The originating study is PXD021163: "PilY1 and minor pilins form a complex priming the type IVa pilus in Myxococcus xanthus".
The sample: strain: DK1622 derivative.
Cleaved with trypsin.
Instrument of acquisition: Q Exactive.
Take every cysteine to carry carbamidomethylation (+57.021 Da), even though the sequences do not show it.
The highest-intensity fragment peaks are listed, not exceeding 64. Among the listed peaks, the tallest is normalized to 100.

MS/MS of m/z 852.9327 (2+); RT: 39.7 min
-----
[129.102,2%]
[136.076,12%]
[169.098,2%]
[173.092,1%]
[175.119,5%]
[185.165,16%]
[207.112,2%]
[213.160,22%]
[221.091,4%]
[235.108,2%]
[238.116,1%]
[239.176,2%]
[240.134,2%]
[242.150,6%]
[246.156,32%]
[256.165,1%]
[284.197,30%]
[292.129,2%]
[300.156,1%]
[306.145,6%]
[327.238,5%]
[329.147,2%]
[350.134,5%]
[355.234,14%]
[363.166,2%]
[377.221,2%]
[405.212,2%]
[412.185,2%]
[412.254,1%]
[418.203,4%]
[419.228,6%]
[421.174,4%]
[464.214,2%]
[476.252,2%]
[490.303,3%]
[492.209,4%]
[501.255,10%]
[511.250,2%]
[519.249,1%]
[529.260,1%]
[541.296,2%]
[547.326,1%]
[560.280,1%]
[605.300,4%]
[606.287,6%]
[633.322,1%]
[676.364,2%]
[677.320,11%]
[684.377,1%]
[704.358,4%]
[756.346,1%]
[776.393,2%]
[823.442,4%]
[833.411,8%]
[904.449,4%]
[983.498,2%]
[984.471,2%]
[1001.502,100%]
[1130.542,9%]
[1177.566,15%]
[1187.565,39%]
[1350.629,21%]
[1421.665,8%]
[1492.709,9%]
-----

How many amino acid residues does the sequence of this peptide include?
It has 18 residues.

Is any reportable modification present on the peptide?
No, there is none to report.

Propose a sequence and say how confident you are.
* LVAAYGEPAGVASTGDAR (prob. 99%)

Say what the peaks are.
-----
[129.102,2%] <?>
[136.076,12%] <imm(Y)>
[169.098,2%] <internal-PA>
[173.092,1%] <?>
[175.119,5%] <y1+>
[185.165,16%] <a2+>
[207.112,2%] <internal-AY-CO>
[213.160,22%] <b2+>
[221.091,4%] <internal-YG>
[235.108,2%] <internal-AY>
[238.116,1%] <?>
[239.176,2%] <?>
[240.134,2%] <?>
[242.150,6%] <internal-VAA>
[246.156,32%] <y2+>
[256.165,1%] <?>
[284.197,30%] <b3+>
[292.129,2%] <internal-AYG>
[300.156,1%] <?>
[306.145,6%] <internal-AAY>
[327.238,5%] <a4+>
[329.147,2%] <?>
[350.134,5%] <internal-YGE>
[355.234,14%] <b4+>
[363.166,2%] <internal-AAYG>
[377.221,2%] <?>
[405.212,2%] <internal-VAAY>
[412.185,2%] <?>
[412.254,1%] <?>
[418.203,4%] <y4+>
[419.228,6%] <?>
[421.174,4%] <internal-AYGE>
[464.214,2%] <?>
[476.252,2%] <?>
[490.303,3%] <?>
[492.209,4%] <?>
[501.255,10%] <y11++>
[511.250,2%] <?>
[519.249,1%] <y5+>
[529.260,1%] <?>
[541.296,2%] <?>
[547.326,1%] <?>
[560.280,1%] <?>
[605.300,4%] <?>
[606.287,6%] <y6+>
[633.322,1%] <?>
[676.364,2%] <a7+>
[677.320,11%] <y7+>
[684.377,1%] <?>
[704.358,4%] <b7+>
[756.346,1%] <?>
[776.393,2%] <y8+>
[823.442,4%] <?>
[833.411,8%] <y9+>
[904.449,4%] <y10+>
[983.498,2%] <y11-H2O+>
[984.471,2%] <y11-NH3+>
[1001.502,100%] <y11+>
[1130.542,9%] <y12+>
[1177.566,15%] <?>
[1187.565,39%] <y13+>
[1350.629,21%] <y14+>
[1421.665,8%] <y15+>
[1492.709,9%] <y16+>
-----

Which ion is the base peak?
What appears at m/z 1001.502 is y11+, namely the last 11 residues (PAGVASTGDAR), charge 1+.

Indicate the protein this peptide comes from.
DNA-3-methyladenine glycosylase II (MXAN_2612, Q1D942), residues 343 to 360.

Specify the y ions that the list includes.
y1, y2, y4, y5, y6, y7, y8, y9, y10, y11, y12, y13, y14, y15 and y16.

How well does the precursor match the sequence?
Theory gives m/z 852.9312; the error is then +1.7 ppm.